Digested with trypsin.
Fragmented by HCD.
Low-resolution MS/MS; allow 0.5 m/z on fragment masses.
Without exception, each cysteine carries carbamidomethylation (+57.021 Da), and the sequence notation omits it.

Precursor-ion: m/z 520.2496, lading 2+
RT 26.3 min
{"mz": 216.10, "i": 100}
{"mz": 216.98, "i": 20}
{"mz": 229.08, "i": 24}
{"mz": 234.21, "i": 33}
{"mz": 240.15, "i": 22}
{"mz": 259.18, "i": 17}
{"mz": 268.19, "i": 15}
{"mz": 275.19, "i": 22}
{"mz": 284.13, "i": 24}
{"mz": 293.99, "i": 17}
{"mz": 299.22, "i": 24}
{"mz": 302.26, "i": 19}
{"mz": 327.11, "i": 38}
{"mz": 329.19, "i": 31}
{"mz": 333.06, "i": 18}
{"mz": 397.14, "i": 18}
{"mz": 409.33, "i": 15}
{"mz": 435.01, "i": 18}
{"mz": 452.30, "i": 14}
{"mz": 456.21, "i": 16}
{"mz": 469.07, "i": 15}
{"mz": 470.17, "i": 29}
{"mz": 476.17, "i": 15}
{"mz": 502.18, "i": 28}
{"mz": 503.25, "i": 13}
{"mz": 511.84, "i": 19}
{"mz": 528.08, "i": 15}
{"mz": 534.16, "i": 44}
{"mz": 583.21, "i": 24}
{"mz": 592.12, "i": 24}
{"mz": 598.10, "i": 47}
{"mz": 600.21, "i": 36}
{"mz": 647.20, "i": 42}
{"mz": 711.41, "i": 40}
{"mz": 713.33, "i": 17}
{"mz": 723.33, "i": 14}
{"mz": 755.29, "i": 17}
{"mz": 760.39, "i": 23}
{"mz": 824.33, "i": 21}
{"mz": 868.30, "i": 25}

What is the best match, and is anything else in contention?
TNLLEM[Oxidation]M[Oxidation]R
ID confidence: 0.98
Lower-ranked matches: nothing close

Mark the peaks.
b2 at 216.10, y4 at 598.10, y5 at 711.41, b3 at 329.19, y6 at 824.33, y3 at 469.07